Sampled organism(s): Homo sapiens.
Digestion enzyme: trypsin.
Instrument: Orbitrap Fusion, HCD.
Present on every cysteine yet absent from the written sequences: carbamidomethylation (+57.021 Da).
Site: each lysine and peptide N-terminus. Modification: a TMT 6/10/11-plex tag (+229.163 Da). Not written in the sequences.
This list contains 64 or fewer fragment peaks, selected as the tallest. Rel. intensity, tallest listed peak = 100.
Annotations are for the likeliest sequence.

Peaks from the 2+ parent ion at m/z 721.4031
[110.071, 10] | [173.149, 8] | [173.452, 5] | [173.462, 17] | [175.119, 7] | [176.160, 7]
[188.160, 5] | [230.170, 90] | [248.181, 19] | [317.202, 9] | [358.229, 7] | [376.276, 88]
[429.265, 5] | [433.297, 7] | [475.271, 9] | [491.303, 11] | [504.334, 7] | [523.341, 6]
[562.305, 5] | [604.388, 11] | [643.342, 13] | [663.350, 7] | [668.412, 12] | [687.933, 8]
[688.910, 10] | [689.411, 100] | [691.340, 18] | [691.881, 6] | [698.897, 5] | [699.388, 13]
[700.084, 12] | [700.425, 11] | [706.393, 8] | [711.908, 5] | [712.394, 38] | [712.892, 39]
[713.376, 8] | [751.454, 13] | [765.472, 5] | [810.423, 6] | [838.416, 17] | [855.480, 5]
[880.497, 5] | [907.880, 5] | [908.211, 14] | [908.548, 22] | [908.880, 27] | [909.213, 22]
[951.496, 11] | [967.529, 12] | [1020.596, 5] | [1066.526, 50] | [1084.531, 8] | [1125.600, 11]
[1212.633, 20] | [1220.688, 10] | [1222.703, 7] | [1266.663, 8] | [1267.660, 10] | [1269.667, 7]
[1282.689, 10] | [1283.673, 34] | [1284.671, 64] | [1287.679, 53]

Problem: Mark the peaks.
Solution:
230.170: intact tag
317.202: b1
376.276: y1
475.271: b3
491.303: y2
562.305: b4
604.388: y3
663.350: a5
691.340: b5
712.394: precursor-H2O(2+)
712.892: precursor-NH3(2+)
751.454: y4
810.423: a6
838.416: b6
880.497: y5
951.496: b7
967.529: y6
1066.526: b8
1125.600: y8

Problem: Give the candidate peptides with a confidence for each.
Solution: SGTSEFLN(+0.98)K [0.99]

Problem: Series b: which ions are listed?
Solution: b1, b3, b4, b5, b6, b7 and b8.

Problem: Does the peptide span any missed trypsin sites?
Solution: No missed sites.

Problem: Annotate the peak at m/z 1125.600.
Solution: Ion y8 is the peak at m/z 1125.600: the last 8 residues (GTSEFLNK), charge 1+.

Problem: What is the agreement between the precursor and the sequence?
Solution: Calc. m/z 721.4006, error +3.5 ppm.